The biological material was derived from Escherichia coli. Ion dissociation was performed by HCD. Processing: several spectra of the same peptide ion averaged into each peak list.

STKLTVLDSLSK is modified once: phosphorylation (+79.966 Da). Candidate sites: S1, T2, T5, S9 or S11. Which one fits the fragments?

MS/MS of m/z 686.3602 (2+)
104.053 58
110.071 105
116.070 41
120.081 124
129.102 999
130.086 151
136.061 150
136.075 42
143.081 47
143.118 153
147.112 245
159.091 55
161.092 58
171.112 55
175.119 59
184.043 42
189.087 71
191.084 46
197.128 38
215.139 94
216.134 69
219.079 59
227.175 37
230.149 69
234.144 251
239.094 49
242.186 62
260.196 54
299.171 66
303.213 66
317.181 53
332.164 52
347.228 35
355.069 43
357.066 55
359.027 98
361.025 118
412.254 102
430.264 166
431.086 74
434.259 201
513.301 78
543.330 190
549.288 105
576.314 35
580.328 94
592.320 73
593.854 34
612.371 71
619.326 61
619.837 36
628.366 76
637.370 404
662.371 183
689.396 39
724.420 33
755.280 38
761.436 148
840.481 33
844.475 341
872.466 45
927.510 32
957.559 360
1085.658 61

The modification lies on T5, hence STKLT[+79.9663]VLDSLSK. The fragment evidence, b2 at 189.087, b4 at 430.264 and y10 2+ at 592.320, agrees with T5 but not with T2. The signal assigned to b2 at 189.087, b4 at 430.264 and y10 2+ at 592.320 is compatible with T5 and not with S1. Checked against y4 at 434.259, y6 at 662.371 and y7 at 761.436: T5 fits, no fit for S9.

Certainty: high
Annotation: 129.102 = y1-H2O; 130.086 = y1-NH3; 147.112 = y1; 161.092 = a2; 189.087 = b2; 216.134 = y2-H2O; 230.149 = internal-TK; 234.144 = y2; 242.186 = internal-KL; 299.171 = b3-H2O; 317.181 = b3; 347.228 = y3; 412.254 = b4-H2O; 430.264 = b4; 434.259 = y4; 513.301 = b5-H3PO4; 543.330 = y10-H3PO4 2+; 549.288 = y5; 592.320 = y10 2+; 593.854 = y11-H3PO4 2+; 612.371 = b6-H3PO4; 637.370 = parent-H3PO4 2+; 662.371 = y6; 761.436 = y7; 840.481 = b8-H3PO4; 844.475 = y8-H3PO4; 927.510 = b9-H3PO4; 957.559 = y9-H3PO4; 1085.658 = y10-H3PO4